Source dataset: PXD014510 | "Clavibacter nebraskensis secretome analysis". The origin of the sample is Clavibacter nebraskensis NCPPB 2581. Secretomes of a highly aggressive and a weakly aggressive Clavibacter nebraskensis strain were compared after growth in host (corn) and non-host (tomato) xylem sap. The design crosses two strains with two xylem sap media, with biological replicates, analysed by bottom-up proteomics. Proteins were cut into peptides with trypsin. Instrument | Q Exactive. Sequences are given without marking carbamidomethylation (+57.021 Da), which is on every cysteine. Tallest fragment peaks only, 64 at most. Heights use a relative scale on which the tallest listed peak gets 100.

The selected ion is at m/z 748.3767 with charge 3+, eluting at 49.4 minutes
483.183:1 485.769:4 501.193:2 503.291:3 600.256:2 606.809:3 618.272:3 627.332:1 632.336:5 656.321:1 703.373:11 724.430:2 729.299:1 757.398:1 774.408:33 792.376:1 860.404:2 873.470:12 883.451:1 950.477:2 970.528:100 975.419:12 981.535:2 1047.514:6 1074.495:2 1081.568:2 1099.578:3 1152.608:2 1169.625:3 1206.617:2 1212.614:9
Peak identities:
y4+: 503.291
y5+: 632.336
y6+: 703.373
y7+: 774.408
y8+: 873.470
y9+: 970.528
y9++: 485.769
y11+: 1169.625
b7+: 618.272
b9+: 860.404
b10+: 975.419
b11+: 1074.495
y10-NH3+: 1081.568
y11-NH3+: 1152.608
b6-H2O+: 501.193
b7-H2O+: 600.256
b8-H2O+: 729.299
Interpretation: SSDGTAVEIDVAQPVAAELQSR
P(correct): 90%
Modified residues: none | Formula: C93H155N27O37 | Mass error: +0.2 ppm | Explained intensity: 84% | Cleavages seen: 10 of 21 | Observed mass: 2242.108 Da | Order not fixed by the main ion series: S1-V7, E8-I9, A12-Q13, L19-R22